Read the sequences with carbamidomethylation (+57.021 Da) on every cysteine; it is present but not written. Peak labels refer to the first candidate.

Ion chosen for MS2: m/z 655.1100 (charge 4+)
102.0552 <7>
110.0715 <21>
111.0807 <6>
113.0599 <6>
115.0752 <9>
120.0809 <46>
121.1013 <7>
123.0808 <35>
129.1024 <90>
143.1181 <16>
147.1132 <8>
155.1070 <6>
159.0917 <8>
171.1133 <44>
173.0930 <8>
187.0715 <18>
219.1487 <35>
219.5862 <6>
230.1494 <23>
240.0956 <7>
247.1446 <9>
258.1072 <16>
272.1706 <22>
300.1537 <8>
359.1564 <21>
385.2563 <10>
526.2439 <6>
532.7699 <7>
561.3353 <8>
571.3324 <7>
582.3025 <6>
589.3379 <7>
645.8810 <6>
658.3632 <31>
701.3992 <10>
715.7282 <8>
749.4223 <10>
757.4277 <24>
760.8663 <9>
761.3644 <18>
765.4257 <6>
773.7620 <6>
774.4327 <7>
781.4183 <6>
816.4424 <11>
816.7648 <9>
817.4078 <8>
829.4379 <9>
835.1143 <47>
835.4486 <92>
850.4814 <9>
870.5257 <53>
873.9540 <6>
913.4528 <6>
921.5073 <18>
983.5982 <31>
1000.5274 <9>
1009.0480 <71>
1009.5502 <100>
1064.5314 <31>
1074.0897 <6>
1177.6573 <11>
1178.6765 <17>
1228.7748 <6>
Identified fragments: 1009.5502: y18^2+i | 835.4486: y23^3+i | 1009.0480: y18^2 | 870.5257: y7 | 835.1143: y23^3 | 171.1133: b2 | 658.3632: y5 | 983.5982: y8 | 757.4277: y6 | 272.1706: y2 | 359.1564: internal-GEAT | 110.0715: immonium H | 921.5073: b18-18^2 | 143.1181: a2 | 258.1072: internal-GEA | 1177.6573: y10 | 749.4223: y20^3 | 701.3992: y12-17^2 | 385.2563: y3 | 1000.5274: y18-17^2 | 300.1537: b3 | 159.0917: immonium W | 715.7282: y19^3 | 817.4078: b16^2 | 102.0552: immonium E | 589.3379: y10^2 | 571.3324: y4 | 774.4327: y13^2 | 240.0956: internal-GEA-18 | 645.8810: y11^2 | 873.9540: b17^2 | 765.4257: y13-18^2
Proposed peptide: IGEATKPDGTVEQIGHILVSWLPR isolated at M+1
Estimated confidence: very likely
Elemental formula: C118H190N32O35; Theoretical neutral mass: 2615.4071 Da; Share of listed intensity explained: 61%; Bonds covered: 16 of 23

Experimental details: The sample was obtained from Homo sapiens. Sample conditions: tag: FLAG. enzyme=trypsin. Frag. method: HCD.